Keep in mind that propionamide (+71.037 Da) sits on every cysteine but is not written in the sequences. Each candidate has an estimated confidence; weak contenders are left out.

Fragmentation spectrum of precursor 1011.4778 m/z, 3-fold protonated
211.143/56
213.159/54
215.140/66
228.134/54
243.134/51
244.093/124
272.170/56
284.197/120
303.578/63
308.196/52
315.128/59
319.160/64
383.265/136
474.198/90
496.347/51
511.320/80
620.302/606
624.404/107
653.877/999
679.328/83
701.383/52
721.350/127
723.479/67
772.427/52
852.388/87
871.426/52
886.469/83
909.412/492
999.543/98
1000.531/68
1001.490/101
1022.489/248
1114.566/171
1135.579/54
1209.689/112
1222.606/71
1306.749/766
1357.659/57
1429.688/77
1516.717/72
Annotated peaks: y6 = 620.302, y9 = 909.412, y10 = 1022.489, b10 = 1114.566, y7 = 721.350, internal-ILG = 284.197, b9 = 1001.490, internal-PGFGD = 474.198, y8 = 852.388, b12²⁺ = 679.328, y14 = 1516.717, y12 = 1222.606, y3 = 319.160, internal-NEA = 315.128, b12 = 1357.659, y11 = 1135.579
Suggested sequence: GVFHGIENFINEASYMSILGMTPGFGDK selected as M+1 (prob. 0.65); GVFHGIENFIN(+0.98)EASYMSILGMTPGFGDK (prob. 0.05)
Measured neutral mass: 3031.412 Da (M+1 peak)

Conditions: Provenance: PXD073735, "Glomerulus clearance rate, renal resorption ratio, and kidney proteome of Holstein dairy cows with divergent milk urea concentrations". Sample from Bos taurus. Digestion protease: trypsin. Spectra from Q Exactive HF.